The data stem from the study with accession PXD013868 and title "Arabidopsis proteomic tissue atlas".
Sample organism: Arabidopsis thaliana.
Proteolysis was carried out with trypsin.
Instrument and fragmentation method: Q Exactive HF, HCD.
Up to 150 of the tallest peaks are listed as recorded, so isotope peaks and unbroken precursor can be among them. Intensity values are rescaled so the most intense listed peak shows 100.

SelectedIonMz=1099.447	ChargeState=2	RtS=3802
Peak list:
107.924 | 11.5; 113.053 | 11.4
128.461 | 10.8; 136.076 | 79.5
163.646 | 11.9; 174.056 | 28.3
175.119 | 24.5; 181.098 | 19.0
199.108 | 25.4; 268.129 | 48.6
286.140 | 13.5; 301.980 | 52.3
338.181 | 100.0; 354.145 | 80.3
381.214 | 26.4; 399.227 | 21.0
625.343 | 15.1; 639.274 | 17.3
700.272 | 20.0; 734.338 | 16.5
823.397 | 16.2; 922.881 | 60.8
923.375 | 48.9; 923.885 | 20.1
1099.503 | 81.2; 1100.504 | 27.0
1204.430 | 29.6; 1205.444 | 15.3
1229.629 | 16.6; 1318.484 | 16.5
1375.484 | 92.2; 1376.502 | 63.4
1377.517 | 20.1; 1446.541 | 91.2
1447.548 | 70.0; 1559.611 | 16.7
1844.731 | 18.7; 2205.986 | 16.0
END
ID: YW(kyn)PTSIAGNGGC(cam)TESC(cam)DYR - 0.90
Modified residues: oxidation to kynurenine on W2, carbamidomethylation on C12 and carbamidomethylation on C16
Molecular formula: C91H132N26O34S2
Matched intensity: 68%
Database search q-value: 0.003
Observed mass: 2196.879 Da
Stretches of unproven order: Y1-W2, P3-S5, G10-E14, S15-D17
Labelled peaks:
immonium Y 136.076
y1 175.119
internal-PT-H2O 181.098
internal-PT 199.108
internal-PTS-H2O 268.129
internal-PTS 286.140
y2 338.181
b2 354.145
b5 639.274
y5 700.272
b6-H2O 734.338
b7 823.397
y17^2+ 922.881
y17^2+ 13C 923.375
y17^2+ 13C2 923.885
y10 1204.430
y11 1318.484
y12 1375.484
y13 1446.541
y13 13C 1447.548
y14 1559.611
y17 1844.731